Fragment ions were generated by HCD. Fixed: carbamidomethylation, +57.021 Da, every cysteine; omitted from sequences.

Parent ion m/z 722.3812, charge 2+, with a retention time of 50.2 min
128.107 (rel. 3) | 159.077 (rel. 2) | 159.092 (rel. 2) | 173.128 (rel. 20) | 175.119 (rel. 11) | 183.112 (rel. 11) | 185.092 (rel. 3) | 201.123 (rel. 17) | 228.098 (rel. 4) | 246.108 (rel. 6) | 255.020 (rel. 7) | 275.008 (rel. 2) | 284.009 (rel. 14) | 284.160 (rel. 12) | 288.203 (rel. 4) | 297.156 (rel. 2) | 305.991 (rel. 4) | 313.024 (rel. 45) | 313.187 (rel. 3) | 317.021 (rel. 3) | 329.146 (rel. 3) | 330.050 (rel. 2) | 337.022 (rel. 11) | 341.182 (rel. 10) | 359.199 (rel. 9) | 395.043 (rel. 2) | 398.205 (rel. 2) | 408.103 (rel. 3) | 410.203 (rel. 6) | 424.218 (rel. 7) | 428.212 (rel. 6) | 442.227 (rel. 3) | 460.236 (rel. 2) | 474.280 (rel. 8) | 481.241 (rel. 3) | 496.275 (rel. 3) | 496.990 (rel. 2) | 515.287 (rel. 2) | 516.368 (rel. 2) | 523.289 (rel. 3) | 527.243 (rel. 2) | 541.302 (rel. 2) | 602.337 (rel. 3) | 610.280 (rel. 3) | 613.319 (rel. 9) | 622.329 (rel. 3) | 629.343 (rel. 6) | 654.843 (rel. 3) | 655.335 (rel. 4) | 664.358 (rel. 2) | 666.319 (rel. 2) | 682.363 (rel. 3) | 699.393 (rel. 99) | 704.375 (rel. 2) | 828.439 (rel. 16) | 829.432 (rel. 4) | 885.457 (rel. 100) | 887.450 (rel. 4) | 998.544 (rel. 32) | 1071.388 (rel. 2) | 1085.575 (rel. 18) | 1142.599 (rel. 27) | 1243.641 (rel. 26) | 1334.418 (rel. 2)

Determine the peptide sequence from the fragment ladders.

The neutral mass calculated from the precursor m/z 722.3812 and charge 2+ is 1442.748 Da.

Take water plus a proton (19.018) as the start and read the y series from the C-terminus:
y1 175.119: +156.101 = R
y2 288.203: +113.084 = L/I
y3 474.280: +186.077 = W
y4 602.337: +128.057 = Q
y5 699.393: +97.056 = P
y6 828.439: +129.046 = E
y7 885.457: +57.018 = G
y8 998.544: +113.087 = L/I
y9 1085.575: +87.031 = S
y10 1142.599: +57.024 = G
y11 1243.641: +101.042 = T
From: last y ion; to: whole peptide (MH+); difference: 200.11 = perhaps L/I + S, or T + V (order unknown)

These singly charged ions give only part of the sequence: (200.11 Da)TGSLGEPQWLR. I and L are not distinguished.

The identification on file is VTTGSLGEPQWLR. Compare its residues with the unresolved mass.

VT accounts for the 200.11 gap (calc. 200.116).
Peptide mass: 1442.752 Da (calculated).

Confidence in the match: 99%
Peaks accounted for:
- 175.119: y1
- 288.203: y2
- 474.280: y3
- 602.337: y4
- 699.393: y5
- 828.439: y6
- 885.457: y7
- 998.544: y8
- 1085.575: y9
- 1142.599: y10
- 1243.641: y11
- 622.329: y11^2
- 201.123: b2
- 682.363: y5-NH3
- 613.319: y11-H2O^2
- 183.112: b2-H2O
- 284.160: b3-H2O
- 341.182: b4-H2O
- 428.212: b5-H2O
- 541.302: b6-H2O
- 173.128: a2
- 159.077: int(TG)
- 228.098: int(TGS-H2O)
- 246.108: int(TGS)
- 159.092: immonium W